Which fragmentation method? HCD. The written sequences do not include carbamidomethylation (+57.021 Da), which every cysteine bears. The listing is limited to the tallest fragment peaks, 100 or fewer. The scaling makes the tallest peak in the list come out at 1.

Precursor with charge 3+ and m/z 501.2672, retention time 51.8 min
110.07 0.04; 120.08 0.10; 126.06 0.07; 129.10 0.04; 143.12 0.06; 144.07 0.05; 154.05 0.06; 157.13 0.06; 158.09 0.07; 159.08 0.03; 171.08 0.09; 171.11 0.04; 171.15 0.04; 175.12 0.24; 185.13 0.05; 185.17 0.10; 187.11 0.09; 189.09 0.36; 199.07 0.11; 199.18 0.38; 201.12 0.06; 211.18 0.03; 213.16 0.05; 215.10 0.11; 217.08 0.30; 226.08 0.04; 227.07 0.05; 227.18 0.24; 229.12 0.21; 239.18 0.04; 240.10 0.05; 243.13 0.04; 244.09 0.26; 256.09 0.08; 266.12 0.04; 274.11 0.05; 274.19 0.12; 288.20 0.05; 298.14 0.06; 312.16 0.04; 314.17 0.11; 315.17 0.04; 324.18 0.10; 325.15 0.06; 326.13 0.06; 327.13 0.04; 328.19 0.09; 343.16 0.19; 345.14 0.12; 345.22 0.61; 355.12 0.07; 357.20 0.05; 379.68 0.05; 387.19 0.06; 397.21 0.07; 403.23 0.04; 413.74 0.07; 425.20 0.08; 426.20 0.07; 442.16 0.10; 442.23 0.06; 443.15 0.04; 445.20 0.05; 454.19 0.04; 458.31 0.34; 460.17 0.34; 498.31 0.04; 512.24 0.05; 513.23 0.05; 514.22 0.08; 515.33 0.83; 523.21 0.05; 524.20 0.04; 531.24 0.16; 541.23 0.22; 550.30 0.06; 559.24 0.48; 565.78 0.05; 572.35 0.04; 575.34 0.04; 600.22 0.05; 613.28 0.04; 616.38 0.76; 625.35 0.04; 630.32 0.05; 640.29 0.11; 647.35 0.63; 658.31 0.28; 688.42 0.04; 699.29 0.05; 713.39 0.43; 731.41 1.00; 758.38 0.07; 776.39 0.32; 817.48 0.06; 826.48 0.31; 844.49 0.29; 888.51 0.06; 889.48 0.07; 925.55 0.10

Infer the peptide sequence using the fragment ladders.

The precursor has m/z 501.2672 and charge 3+, which gives a neutral mass of 1500.780 Da.

y series, read from the C-terminus, beginning at water plus a proton (19.018):
y1 175.12: +156.10 = R
y2 288.20: +113.08 = L/I
y3 345.22: +57.02 = G
y4 458.31: +113.09 = L/I
y5 515.33: +57.02 = G
y6 616.38: +101.05 = T
y7 731.41: +115.03 = D
y8 844.49: +113.08 = L/I
Taking the last y ion from MH+ leaves 657.30 = an unresolved gap

b ladder as read from the N-terminus, with a proton (1.007) as the base:
b2 217.08: +216.07 = tentatively D + T, or E + S, order unknown
b3 345.14: +128.06 = Q
b4 460.17: +115.03 = D
b5 559.24: +99.07 = V
b6 658.31: +99.07 = V

The steps fix {216.07}QDVVLDTGLGLR, where a mass stands for residues that they leave open. L is written for L/I.

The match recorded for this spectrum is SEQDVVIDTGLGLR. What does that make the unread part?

- SE: calculated 216.075, observed 216.07
Peptide mass: 1500.778 Da (calculated).

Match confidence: 99%
Assignments: GL-CO internal (143.12), y1-NH3 (158.09), TG internal (159.08), GL internal (171.11), y1 (175.12), VI-CO internal (185.17), DV-CO internal (187.11), a2 (189.09), b2-H2O (199.07), ID-CO internal (201.12), VI internal (213.16), DV internal (215.10), b2 (217.08), ID internal (229.12), QD internal (244.09), DTG-H2O internal (256.09), DTG internal (274.11), y2 (288.20), DVV internal (314.17), b3-H2O (327.13), QDV internal (343.16), b3 (345.14), y3 (345.22), y7-H2O 2+ (357.20), IDTG internal (387.19), y8-H2O 2+ (413.74), b4-H2O (442.16), QDVV internal (442.23), y4 (458.31), b4 (460.17), y5 (515.33), a5 (531.24), b5-H2O (541.23), b5 (559.24), y6 (616.38), b6-H2O (640.29), b6 (658.31), y7-H2O (713.39), y7 (731.41), y8-H2O (826.48), y8 (844.49), y9-H2O (925.55)